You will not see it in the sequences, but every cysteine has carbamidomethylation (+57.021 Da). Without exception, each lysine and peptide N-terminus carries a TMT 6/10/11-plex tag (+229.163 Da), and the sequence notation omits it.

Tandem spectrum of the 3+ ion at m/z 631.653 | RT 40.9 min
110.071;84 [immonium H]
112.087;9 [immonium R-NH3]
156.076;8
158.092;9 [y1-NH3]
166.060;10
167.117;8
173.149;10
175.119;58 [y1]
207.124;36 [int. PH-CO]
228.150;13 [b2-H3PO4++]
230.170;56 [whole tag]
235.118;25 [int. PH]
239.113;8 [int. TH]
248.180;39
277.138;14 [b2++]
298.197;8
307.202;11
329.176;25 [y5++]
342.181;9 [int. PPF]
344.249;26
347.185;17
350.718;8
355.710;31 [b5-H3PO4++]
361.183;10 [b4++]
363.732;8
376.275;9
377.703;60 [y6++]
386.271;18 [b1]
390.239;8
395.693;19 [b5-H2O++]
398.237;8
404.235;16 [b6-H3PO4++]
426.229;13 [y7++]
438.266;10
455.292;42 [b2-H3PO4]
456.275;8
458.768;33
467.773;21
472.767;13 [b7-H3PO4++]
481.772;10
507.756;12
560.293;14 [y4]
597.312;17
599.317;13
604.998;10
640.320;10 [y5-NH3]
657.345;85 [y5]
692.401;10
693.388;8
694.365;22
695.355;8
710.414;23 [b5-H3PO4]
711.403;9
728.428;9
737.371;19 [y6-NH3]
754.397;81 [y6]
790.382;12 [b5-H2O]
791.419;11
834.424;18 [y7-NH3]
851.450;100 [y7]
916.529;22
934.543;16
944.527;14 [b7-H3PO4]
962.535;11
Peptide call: RS(+79.97)PASPHPPPFTHR
Confidence in the match: 99%
Theoretical neutral mass: 1891.9410 Da
Share of listed intensity explained: 68%
Bond coverage: 8 of 13
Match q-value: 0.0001
Protein match: Cytoplasmic polyadenylation element-binding protein 4 (CPEB4, Q17RY0)
Residues: 251-264
Organism: Homo sapiens
Measured neutral mass: 1891.937 Da

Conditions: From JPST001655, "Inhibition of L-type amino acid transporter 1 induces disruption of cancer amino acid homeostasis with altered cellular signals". The sample was taken from Homo sapiens. Conditions of this sample: material: biliary tract cancer cells; strain: KKU-100; time: 15 min; extract: Fe(III)-IMAC phosphopeptide enrichment. Proteins were digested with trypsin. Run on Q Exactive.